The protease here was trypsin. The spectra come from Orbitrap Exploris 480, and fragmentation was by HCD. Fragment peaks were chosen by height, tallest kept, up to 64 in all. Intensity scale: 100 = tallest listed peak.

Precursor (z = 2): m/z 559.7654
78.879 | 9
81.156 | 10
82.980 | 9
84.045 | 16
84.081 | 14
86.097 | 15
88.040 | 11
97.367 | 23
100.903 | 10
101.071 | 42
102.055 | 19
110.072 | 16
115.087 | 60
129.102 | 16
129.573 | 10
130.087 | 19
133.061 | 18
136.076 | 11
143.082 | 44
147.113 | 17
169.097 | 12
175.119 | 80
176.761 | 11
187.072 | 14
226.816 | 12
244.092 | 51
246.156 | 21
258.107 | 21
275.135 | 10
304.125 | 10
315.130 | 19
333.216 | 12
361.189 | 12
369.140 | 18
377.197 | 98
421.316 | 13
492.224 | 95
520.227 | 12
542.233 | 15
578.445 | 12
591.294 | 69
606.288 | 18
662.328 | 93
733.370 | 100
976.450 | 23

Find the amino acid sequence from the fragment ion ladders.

Converting the precursor at m/z 559.7654 (2+) to neutral mass gives 1117.516 Da.

y ions, from the C-terminus, starting at water plus a proton (19.018):
y1 175.119: +156.101 = R
y3 377.197: +202.078 = a gap (could be A + M, or C + V, or D + S, or T + T, in either order)
y4 492.224: +115.027 = tentatively D
y5 591.294: +99.070 = V
y6 662.328: +71.034 = A
y7 733.370: +71.042 = A
y9 976.450: +243.080 = a gap (could be D + Q, or E + N, in either order)
Interval from the last y ion to the full peptide (MH+): 142.07 = tentatively A + A

Reading from the N-terminal end, the b series starts at a proton (1.007):
b2 143.082: +142.075 = tentatively A + A
b3 258.107: +115.025 = D

Given the precursor mass, the b ion at 258.107 and the y ion at 733.370 break bonds that are 128.05 apart: Q

Putting the steps together: [142.075]DQAAV[115.027][202.078]R. This is not a full sequence.

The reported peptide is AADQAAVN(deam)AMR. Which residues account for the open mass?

- AA: calculated 142.074, observed 142.075
- N(deam): calculated 115.027, observed 115.027
- AM: calculated 202.078, observed 202.078
Total: 1117.519 Da calculated, 1117.516 Da from the precursor.

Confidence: 0.99
Explained peaks: imm Q-NH3 (84.045), imm D (88.040), imm Q (101.071), a2 (115.087), b2 (143.082), y1 (175.119), AD internal (187.072), DQ internal (244.092), b3 (258.107), ADQ internal (315.130), b4-NH3 (369.140), y3 (377.197), y4 (492.224), y5 (591.294), y6 (662.328), y7 (733.370), y9 (976.450)